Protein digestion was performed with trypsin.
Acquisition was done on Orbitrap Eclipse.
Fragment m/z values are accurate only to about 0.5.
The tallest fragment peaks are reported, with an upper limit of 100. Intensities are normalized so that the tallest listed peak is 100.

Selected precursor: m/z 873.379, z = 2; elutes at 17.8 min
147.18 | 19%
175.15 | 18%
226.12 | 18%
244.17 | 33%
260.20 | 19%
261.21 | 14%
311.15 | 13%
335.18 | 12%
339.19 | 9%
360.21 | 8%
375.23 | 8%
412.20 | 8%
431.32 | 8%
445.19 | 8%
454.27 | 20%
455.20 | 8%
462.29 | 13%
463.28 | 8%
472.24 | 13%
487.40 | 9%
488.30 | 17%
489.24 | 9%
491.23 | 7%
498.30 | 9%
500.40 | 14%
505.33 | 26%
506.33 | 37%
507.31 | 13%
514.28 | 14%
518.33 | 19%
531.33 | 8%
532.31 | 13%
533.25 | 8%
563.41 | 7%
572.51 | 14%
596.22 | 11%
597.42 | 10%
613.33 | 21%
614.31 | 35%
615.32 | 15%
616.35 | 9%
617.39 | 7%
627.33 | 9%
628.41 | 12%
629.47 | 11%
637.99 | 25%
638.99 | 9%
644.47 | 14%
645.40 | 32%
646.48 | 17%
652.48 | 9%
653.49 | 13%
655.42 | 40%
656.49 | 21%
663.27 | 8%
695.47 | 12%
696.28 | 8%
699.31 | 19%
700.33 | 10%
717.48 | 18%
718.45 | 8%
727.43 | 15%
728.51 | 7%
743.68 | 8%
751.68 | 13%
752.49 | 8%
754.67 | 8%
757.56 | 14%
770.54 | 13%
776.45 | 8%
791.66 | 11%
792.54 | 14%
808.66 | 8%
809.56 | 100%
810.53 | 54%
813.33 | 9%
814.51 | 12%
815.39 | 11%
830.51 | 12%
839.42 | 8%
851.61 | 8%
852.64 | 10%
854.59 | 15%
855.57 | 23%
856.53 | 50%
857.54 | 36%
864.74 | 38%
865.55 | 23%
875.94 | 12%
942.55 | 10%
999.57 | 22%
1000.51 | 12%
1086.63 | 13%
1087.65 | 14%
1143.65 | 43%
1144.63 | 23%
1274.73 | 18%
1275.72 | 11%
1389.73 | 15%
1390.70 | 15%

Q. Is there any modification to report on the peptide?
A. No, nothing to report.

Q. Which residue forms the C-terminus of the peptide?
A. R = arginine.

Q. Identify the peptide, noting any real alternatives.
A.
1. ENIDMGSGATDHSAANR [99%]

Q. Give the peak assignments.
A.
175.15 → y1
360.21 → y3
431.32 → y4
518.33 → y5
655.42 → y6
770.54 → y7
942.55 → y9
999.57 → y10
1086.63 → y11
1143.65 → y12
572.51 → y12^2+
1274.73 → y13
637.99 → y13^2+
1389.73 → y14
695.47 → y14^2+
244.17 → b2
472.24 → b4
491.23 → y10-18^2+
563.41 → y12-18^2+
226.12 → b2-18
339.19 → b3-18
454.27 → b4-18
776.45 → a8
500.40 → y10^2+ or y5-18
864.74 → p-18^2+
656.49 → y6 isotope
1000.51 → y10 isotope
1144.63 → y12 isotope
1275.72 → y13 isotope
1390.70 → y14 isotope

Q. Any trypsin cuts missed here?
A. It has none.

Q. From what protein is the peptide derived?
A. Transmembrane protein (TGME49_263280, A0A125YWA3), residues 7 to 23.